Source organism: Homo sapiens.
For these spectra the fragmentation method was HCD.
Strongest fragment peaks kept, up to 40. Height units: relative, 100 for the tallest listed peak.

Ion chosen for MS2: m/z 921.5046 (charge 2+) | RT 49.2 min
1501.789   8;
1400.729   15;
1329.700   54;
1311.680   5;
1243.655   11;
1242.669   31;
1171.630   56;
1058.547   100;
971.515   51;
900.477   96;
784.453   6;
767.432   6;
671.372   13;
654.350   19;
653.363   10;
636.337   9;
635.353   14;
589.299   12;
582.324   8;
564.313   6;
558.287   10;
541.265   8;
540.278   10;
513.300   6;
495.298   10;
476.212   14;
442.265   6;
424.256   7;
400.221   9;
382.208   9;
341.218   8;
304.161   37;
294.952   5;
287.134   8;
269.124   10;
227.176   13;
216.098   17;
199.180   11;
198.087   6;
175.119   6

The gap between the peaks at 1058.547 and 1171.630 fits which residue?
The spacing of 113.083 matches leucine or isoleucine (L/I), whose residue mass is 113.084.

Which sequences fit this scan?
LINTASALSAPTLLGDER
Probability correct: 99%
Next best: none found

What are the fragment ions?
y1 = 175.119, int(NT-H2O) = 198.087, a2 = 199.180, int(NT) = 216.098, b2 = 227.176, y2-NH3 = 287.134, y2 = 304.161, b3 = 341.218, int(INTA) = 400.221, b4-H2O = 424.256, b4 = 442.265, y4 = 476.212, b5 = 513.300, b6-H2O = 582.324, y5 = 589.299, b7-H2O = 653.363, b7-NH3 = 654.350, b7 = 671.372, b8-NH3 = 767.432, b8 = 784.453, y8 = 900.477, y9 = 971.515, y10 = 1058.547, y11 = 1171.630, y12 = 1242.669, y13-H2O = 1311.680, y13 = 1329.700, y14 = 1400.729, y15 = 1501.789

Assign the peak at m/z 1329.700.
m/z 1329.700 is identified as y13, representing the last 13 residues (SALSAPTLLGDER), charge 1+.

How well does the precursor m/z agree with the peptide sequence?
The computed m/z is 921.5020; the error is therefore +2.8 ppm.

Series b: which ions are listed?
b2, b3, b4, b5, b7 and b8.

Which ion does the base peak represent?
Assignment for m/z 1058.547: y10, i.e. the last 10 residues (SAPTLLGDER), charge 1+.